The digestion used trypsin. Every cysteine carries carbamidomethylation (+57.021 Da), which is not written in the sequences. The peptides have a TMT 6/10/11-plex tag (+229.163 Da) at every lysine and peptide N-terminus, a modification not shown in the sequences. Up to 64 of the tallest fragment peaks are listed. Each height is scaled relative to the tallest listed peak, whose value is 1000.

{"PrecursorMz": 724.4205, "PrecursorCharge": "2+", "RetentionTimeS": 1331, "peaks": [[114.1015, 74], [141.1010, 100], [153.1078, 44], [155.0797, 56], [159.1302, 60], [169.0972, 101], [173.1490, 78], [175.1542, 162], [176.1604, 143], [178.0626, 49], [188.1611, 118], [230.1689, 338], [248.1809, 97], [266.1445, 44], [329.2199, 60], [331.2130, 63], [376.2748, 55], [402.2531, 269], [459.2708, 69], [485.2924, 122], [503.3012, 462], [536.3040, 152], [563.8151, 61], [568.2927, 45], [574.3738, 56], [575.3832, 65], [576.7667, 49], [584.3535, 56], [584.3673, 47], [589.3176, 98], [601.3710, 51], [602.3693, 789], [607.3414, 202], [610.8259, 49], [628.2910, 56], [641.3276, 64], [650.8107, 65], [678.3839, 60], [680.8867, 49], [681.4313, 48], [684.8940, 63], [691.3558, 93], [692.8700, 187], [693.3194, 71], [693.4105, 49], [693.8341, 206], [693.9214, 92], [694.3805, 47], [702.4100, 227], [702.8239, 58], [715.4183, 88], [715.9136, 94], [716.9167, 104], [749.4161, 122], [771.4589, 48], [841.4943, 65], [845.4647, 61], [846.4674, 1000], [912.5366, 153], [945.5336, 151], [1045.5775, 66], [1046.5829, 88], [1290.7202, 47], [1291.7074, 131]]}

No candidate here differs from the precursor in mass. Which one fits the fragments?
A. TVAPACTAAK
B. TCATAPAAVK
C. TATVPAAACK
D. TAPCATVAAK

C, namely TATVPAAACK. Ion matches (b and y): 2 for A, 2 for B, 14 for C and 4 for D.

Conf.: 0.99
Fragment matches:
* 376.27 = y(1)
* 536.30 = y(2)
* 607.34 = y(3)
* 678.38 = y(4)
* 749.42 = y(5)
* 846.47 = y(6)
* 945.53 = y(7)
* 1046.58 = y(8)
* 331.21 = b(1)
* 402.25 = b(2)
* 503.30 = b(3)
* 602.37 = b(4)
* 841.49 = b(7)
* 912.54 = b(8)
* 485.29 = b(3)-H2O
* 574.37 = a(4)
* 715.42 = prec-H2O++
* 141.10 = int PA-CO
* 169.10 = int PA
* 230.17 = cleaved tag
* 715.91 = prec-H2O++ 13C